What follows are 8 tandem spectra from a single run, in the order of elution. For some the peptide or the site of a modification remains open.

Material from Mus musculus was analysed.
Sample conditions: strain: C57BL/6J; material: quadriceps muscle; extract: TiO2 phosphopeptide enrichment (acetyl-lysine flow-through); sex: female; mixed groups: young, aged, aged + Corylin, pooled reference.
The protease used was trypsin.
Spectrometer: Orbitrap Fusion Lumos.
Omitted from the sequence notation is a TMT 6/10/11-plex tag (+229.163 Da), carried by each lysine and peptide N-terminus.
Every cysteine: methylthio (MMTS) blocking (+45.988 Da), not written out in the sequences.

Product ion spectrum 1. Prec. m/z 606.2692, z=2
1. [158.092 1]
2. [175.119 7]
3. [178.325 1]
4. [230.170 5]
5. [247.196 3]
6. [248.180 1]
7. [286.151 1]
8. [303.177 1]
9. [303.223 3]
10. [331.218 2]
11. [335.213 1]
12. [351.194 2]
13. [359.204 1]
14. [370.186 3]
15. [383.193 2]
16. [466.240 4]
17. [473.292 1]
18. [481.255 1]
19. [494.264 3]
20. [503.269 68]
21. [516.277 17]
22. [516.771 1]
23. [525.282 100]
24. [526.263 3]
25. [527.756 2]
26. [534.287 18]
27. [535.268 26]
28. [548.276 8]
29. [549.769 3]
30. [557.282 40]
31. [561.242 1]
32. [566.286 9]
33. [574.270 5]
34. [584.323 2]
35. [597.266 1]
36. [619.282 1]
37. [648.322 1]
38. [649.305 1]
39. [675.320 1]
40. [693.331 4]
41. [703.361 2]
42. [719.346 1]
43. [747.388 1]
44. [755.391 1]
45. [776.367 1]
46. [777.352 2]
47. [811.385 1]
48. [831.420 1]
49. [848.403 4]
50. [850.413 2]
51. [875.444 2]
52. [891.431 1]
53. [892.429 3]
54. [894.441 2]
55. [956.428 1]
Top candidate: TM[Oxidation]TS[Phospho]YQR
Match probability: 80%
Precursor neutral mass: 1210.524 Da
Annotated peaks: y1 (175.119), y2 (303.177), y3 (466.240), b1 (331.218), y1-NH3 (158.092), y2-NH3 (286.151), y4-H3PO4 (535.268), b4-H3PO4 (648.322), b5-H3PO4 (811.385), a1 (303.223), parent-H3PO4 2+ (557.282), parent-CH4SO 2+ (574.270), parent-H2O 2+ (597.266), whole tag (230.170)

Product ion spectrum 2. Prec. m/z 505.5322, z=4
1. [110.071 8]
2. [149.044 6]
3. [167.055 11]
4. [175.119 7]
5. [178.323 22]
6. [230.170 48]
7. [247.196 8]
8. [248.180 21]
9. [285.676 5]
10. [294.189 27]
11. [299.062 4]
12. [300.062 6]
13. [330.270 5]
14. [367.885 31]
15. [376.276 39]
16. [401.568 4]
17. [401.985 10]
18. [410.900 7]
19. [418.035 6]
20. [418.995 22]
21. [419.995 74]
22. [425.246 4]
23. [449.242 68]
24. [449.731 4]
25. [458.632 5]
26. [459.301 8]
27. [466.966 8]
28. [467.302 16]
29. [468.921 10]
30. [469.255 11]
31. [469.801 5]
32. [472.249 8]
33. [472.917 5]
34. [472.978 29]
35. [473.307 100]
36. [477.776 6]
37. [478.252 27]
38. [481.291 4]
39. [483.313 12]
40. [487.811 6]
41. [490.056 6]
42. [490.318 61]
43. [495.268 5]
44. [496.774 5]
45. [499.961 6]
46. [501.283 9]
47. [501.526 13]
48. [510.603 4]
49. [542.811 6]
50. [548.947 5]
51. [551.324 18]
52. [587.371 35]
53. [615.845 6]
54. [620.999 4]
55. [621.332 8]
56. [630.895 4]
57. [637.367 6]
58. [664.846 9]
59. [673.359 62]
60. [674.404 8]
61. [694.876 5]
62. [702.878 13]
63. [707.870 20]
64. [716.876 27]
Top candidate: KRNEDEDSPNK
Match probability: 80%
Precursor neutral mass: 2018.100 Da
Annotated peaks: y1 (376.276), y2 (490.318), y3 (587.371), y3 2+ (294.189), y4 (674.404), b5 2+ (551.324), b5 3+ (367.885), b6 2+ (615.845), b6 3+ (410.900), b7 2+ (673.359), b7 3+ (449.242), b8 2+ (716.876), b8 3+ (478.252), b9 3+ (510.603), y3-NH3 2+ (285.676), b5-NH3 2+ (542.811), b7-NH3 2+ (664.846), b8-H2O 2+ (707.870), whole tag (230.170)

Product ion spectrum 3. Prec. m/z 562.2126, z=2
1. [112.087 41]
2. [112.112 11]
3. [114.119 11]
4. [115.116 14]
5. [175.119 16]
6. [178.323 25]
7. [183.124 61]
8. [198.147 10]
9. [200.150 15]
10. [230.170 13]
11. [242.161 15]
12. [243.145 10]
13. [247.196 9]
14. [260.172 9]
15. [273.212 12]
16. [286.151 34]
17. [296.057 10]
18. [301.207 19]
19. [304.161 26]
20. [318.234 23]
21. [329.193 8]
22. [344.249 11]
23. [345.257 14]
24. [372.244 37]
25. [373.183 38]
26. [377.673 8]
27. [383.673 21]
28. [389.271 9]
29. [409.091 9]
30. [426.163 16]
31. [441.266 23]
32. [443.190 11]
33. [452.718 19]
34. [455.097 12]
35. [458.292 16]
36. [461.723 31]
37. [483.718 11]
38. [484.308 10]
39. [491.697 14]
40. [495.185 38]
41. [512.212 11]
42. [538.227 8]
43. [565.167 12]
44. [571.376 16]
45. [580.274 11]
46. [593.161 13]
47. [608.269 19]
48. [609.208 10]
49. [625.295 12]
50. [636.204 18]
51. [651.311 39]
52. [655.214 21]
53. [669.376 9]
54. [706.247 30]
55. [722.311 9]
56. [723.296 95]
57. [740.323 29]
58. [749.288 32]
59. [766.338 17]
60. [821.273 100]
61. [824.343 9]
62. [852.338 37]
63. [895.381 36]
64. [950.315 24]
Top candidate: unknown
Precursor neutral mass: 1122.411 Da

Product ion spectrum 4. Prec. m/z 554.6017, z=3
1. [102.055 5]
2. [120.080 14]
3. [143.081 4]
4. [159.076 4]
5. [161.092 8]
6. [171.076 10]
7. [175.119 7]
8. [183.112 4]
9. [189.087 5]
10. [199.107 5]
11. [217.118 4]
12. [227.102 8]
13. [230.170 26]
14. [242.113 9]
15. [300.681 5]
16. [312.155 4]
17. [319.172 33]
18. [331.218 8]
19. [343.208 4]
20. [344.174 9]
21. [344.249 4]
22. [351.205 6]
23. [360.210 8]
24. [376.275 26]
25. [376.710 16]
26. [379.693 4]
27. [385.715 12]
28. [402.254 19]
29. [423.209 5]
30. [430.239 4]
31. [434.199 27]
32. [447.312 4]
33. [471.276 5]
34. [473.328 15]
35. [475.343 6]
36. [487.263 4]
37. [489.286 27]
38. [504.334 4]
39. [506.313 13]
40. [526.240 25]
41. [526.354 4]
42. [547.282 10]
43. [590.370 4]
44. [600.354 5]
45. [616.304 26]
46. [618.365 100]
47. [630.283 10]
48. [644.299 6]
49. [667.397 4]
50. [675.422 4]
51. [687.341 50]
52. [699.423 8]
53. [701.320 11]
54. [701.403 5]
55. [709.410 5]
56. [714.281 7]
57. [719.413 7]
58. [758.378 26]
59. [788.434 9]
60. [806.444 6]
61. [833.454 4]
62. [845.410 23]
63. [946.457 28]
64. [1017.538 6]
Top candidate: none found
Precursor neutral mass: 1660.783 Da

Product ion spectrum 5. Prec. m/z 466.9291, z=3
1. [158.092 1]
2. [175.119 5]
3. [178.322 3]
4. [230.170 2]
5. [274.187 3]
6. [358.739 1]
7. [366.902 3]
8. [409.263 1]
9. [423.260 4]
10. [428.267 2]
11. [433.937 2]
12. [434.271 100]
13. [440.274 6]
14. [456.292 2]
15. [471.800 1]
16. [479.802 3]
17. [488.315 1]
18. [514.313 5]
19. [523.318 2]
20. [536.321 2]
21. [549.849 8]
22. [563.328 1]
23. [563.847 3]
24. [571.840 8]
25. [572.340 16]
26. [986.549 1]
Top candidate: unassigned
Precursor neutral mass: 1397.765 Da

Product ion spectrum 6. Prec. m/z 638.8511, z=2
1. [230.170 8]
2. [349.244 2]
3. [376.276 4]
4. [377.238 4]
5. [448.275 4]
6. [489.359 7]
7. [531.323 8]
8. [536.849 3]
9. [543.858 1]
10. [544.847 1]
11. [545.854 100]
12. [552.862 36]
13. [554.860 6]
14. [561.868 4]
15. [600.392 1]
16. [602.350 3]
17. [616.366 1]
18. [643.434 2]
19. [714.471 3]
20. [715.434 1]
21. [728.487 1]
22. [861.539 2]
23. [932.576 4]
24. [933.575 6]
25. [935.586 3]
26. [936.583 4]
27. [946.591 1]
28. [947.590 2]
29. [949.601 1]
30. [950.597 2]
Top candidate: unknown
Precursor neutral mass: 1275.688 Da

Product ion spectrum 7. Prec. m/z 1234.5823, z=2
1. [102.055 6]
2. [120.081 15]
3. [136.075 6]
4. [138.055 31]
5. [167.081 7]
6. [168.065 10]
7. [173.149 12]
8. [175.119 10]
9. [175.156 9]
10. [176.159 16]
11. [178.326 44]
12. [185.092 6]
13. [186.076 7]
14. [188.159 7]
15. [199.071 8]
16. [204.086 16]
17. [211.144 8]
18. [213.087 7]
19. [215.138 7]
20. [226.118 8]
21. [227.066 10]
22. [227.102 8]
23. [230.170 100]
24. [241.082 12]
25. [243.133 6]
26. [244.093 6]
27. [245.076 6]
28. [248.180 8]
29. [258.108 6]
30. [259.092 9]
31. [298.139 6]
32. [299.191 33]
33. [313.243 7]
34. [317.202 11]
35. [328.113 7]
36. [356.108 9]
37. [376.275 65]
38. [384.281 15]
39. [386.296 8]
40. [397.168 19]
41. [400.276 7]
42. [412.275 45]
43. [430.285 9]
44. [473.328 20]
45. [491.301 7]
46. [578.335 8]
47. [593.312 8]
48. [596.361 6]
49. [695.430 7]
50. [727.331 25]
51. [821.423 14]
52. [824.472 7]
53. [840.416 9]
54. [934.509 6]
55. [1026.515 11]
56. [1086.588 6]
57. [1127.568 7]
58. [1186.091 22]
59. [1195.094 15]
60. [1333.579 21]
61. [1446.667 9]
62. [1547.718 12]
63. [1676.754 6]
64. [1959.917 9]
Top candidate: no confident match
Precursor neutral mass: 2467.150 Da

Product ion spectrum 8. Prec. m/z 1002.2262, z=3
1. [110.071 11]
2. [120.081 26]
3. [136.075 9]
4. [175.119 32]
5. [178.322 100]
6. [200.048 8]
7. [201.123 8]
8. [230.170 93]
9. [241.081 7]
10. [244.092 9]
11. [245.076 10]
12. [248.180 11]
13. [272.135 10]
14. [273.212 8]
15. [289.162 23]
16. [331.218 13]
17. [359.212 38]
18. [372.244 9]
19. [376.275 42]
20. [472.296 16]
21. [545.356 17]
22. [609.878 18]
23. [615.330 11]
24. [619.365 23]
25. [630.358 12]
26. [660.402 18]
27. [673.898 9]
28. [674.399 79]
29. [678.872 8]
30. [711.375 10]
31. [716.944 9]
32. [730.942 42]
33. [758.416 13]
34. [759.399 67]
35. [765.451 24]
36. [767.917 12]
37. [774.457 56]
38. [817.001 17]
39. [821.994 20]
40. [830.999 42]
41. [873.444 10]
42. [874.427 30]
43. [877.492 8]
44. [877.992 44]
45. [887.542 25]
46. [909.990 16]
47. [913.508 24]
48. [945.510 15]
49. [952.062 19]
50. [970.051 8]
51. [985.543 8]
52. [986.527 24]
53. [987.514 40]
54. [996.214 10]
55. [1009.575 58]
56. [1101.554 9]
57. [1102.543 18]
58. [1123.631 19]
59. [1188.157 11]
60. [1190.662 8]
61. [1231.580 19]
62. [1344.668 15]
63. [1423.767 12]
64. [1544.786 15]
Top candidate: no confident match
Precursor neutral mass: 3003.657 Da